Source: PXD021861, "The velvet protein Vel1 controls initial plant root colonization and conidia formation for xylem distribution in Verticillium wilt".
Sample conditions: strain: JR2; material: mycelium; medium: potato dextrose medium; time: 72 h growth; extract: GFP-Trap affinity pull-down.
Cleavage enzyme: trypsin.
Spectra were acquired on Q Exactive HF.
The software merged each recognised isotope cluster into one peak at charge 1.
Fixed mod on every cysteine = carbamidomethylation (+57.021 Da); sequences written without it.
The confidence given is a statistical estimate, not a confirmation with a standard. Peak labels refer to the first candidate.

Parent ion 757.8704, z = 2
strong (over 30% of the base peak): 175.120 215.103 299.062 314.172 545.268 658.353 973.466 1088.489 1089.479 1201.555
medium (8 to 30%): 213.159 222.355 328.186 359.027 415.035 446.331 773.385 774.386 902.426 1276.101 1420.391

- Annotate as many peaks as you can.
  175.12 is y1 +R | 545.27 is y5 | 658.35 is y6 +L | 773.39 is y7 +D | 902.43 is y8 +E | 973.47 is y9 +A | 1088.49 is y10 +D | 215.10 is b2 +VD | 314.17 is b3 +V | 213.16 is int VL | 328.19 is int DVL

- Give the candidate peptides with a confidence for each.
  VDVLDAEDLPSADR
Match confidence: very high, 99%

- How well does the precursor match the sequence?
  The m/z calculates to 757.8703, so the error is +0.2 ppm.

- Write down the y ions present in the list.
  y1, y5, y6, y7, y8, y9 and y10.